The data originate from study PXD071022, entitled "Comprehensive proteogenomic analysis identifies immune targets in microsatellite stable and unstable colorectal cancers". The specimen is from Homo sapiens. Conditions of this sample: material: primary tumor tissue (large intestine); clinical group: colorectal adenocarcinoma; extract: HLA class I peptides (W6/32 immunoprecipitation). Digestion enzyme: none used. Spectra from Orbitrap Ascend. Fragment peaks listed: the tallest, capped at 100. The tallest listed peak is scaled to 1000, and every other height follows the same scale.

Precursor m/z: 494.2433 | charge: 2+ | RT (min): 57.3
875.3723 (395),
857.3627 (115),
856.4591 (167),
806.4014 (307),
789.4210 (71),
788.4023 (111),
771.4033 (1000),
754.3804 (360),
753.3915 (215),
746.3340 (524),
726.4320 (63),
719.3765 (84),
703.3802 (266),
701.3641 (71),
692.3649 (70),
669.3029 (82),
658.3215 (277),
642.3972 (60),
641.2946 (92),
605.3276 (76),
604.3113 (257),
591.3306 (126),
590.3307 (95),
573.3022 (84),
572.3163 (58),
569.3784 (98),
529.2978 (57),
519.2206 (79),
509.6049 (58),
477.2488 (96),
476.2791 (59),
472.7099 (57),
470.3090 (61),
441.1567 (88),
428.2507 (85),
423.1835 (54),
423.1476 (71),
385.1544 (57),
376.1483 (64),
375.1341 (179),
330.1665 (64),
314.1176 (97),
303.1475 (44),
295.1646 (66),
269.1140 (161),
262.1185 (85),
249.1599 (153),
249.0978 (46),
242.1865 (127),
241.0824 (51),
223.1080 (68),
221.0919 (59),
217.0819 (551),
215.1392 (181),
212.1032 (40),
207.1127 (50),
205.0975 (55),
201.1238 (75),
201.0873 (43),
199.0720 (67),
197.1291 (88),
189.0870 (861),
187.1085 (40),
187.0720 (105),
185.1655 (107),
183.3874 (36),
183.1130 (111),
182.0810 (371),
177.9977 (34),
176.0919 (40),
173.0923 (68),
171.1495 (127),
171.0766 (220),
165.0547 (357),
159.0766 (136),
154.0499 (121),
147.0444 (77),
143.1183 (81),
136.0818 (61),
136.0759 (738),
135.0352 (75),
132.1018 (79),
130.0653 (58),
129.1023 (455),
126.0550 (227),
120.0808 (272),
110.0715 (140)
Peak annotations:
182.0810,y1 +Y
269.1140,y2 +S
658.3215,y5 +KFN
771.4033,y6 +I
217.0819,b2 +SE
330.1665,b3 +I
605.3276,b5 +KF
719.3765,b6 +N
806.4014,b7 +S
641.2946,y5-NH3
753.3915,y6-H2O
754.3804,y6-NH3
199.0720,b2-H2O
701.3641,b6-H2O
788.4023,b7-H2O
189.0870,a2
242.1865,int IK
262.1185,int FN
477.2488,int KFNS
120.0808,immonium F
136.0759,immonium Y
What it could be:
1) SEIKFNSY (prob. 0.99)
Theoretical neutral mass: 986.4709 Da
Error: +1.1 ppm
Explained intensity: 45%
Bonds covered: 5 of 7
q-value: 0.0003
Protein match: Inactive tyrosine-protein kinase PEAK1 (PEAK1, Q9H792)
Taxon: Homo sapiens